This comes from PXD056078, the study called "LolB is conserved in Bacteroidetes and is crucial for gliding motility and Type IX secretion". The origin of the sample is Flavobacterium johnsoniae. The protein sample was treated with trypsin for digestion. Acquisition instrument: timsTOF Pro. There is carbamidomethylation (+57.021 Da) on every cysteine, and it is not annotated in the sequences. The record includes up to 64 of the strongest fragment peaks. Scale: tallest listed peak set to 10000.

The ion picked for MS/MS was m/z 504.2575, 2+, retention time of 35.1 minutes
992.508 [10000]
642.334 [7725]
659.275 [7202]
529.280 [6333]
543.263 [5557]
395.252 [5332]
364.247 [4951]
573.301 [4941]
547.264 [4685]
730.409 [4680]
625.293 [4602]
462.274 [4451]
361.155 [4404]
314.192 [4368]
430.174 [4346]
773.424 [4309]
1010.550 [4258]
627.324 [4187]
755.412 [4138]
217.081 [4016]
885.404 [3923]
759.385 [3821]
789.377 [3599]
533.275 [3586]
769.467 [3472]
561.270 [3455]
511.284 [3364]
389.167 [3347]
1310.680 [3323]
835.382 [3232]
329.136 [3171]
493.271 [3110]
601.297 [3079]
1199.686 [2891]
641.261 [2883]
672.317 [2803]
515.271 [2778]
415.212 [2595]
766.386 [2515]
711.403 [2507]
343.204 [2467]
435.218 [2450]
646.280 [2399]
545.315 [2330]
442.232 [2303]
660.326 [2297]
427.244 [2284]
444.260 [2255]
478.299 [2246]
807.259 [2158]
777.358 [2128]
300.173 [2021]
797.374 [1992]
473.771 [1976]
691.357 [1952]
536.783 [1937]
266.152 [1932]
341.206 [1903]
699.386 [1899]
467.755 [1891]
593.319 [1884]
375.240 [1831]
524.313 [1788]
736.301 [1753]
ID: LVTMQSLES
Confidence: 90%
Modified residues: none
Calculated monoisotopic mass: 1006.5005 Da
Precursor error: -0.0 ppm
Intensity explained: 16%
Cleavages seen: 3 of 8
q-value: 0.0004
Protein match: ATP-binding cassette, subfamily B, MsbA (SAMN05444388_10396, A0A1M5KJ47)
Protein positions: 601-609
Protein's organism: Flavobacterium johnsoniae
Measured neutral mass: 1006.500 Da
Residues whose order the peaks leave open: L1-Q5, E8-S9
Annotation: 217.081 (y2-H2O) | 427.244 (b4-H2O) | 545.315 (a5) | 573.301 (b5) | 642.334 (b6-H2O) | 660.326 (b6) | 755.412 (b7-H2O) | 773.424 (b7) | 777.358 (y7-H2O)